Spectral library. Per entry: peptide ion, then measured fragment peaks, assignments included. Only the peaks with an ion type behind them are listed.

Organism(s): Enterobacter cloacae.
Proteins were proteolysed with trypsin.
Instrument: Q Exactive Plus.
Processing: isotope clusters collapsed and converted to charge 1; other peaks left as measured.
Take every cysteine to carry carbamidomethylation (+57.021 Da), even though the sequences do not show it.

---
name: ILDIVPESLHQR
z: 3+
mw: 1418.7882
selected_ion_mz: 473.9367
MZ: [101.072, 102.056, 110.072, 112.087, 158.093, 173.129, 175.119, 183.114, 185.165, 197.129, 199.109, 199.181, 201.124, 213.160, 227.103, 227.176, 229.119, 303.178, 314.135, 342.203, 440.239, 553.321, 640.353, 769.393, 849.424, 866.450, 965.520]
rel_int: [0.02, 0.02, 0.08, 0.02, 0.02, 0.02, 0.11, 0.02, 0.03, 0.02, 0.01, 0.18, 0.18, 0.01, 0.04, 0.05, 0.19, 0.02, 0.01, 0.08, 0.03, 0.01, 0.12, 0.07, 0.02, 1.00, 0.08]
ann: ["immonium Q", "immonium E", "immonium H", "immonium R-NH3", "y1-NH3", "internal SL-CO", "y1", "internal SL-H2O", "internal IV-CO", "internal VP", "internal PE-CO", "a2", "internal SL", "internal IV", "internal PE", "b2", "internal LD", "y2", "internal PES", "b3", "y3", "y4", "y5", "y6", "y7-NH3", "y7", "y8"]
Reliability: confident, 99%

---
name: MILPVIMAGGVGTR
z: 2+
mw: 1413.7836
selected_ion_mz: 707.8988
MZ: [104.053, 175.120, 217.137, 245.132, 310.213, 358.217, 441.257, 489.279, 512.289, 546.300, 554.341, 617.339, 748.376, 861.463, 960.530, 1057.584, 1170.668]
rel_int: [0.06, 0.17, 0.39, 0.30, 0.14, 0.04, 0.04, 0.03, 0.03, 0.13, 0.02, 0.18, 0.31, 0.35, 0.13, 1.00, 0.10]
ann: ["immonium M", "y1", "a2", "b2", "internal LPV", "b3", "internal PVIM", "y5", "internal PVIMA", "y6", "b5", "y7", "y8", "y9", "y10", "y11", "y12"]
Reliability: confident, 99%

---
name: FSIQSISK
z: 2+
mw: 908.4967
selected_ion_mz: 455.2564
MZ: [84.045, 84.082, 86.097, 101.071, 120.081, 129.102, 130.087, 147.113, 173.129, 201.124, 207.113, 216.135, 217.098, 234.145, 235.108, 242.150, 311.172, 329.182, 347.231, 416.211, 434.262, 544.312, 545.294, 562.320, 675.404, 744.420, 762.436]
rel_int: [0.04, 0.09, 0.74, 0.03, 1.00, 0.12, 0.03, 0.06, 0.05, 0.03, 0.21, 0.02, 0.02, 0.09, 0.09, 0.04, 0.04, 0.07, 0.03, 0.04, 0.12, 0.03, 0.07, 0.14, 0.20, 0.02, 0.25]
ann: ["immonium Q-NH3", "immonium K-NH3", "immonium L/I", "immonium Q", "immonium F", "y1-H2O", "y1-NH3", "y1", "internal SI-CO", "internal SI", "a2", "y2-H2O", "b2-H2O", "y2", "b2", "internal IQ", "internal SIQ-H2O", "internal SIQ", "y3", "internal SIQS", "y4", "y5-H2O", "y5-NH3", "y5", "y6", "y7-H2O", "y7"]
Reliability: confident, 99%

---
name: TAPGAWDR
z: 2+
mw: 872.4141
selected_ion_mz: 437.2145
MZ: [70.066, 74.061, 88.040, 112.087, 145.098, 155.082, 158.093, 173.093, 175.120, 226.120, 476.227, 547.263, 604.285, 701.340]
rel_int: [0.61, 0.76, 0.08, 0.07, 1.00, 0.13, 0.11, 0.55, 0.83, 0.05, 0.10, 0.13, 0.37, 0.57]
ann: ["immonium P", "a1", "immonium D", "immonium R-NH3", "a2", "b2-H2O", "y1-NH3", "b2", "y1", "internal APG", "y3", "y4", "y5", "y6"]
Reliability: confident, 98%

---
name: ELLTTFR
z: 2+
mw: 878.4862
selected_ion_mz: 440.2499
MZ: [74.061, 84.045, 86.097, 102.056, 112.088, 120.081, 158.093, 175.119, 199.181, 215.140, 225.123, 227.177, 243.134, 305.162, 322.188, 423.236, 506.274, 507.259, 524.284, 619.353, 637.368]
rel_int: [0.04, 0.05, 1.00, 0.03, 0.02, 0.09, 0.02, 0.15, 0.03, 0.25, 0.04, 0.01, 0.05, 0.02, 0.05, 0.17, 0.01, 0.01, 0.37, 0.03, 0.24]
ann: ["immonium T", "immonium E-H2O", "immonium L/I", "a1", "immonium R-NH3", "immonium F", "y1-NH3", "y1", "internal LL-CO", "a2", "b2-H2O", "internal LL", "b2", "y2-NH3", "y2", "y3", "y4-H2O", "y4-NH3", "y4", "y5-H2O", "y5"]
Reliability: confident, 99%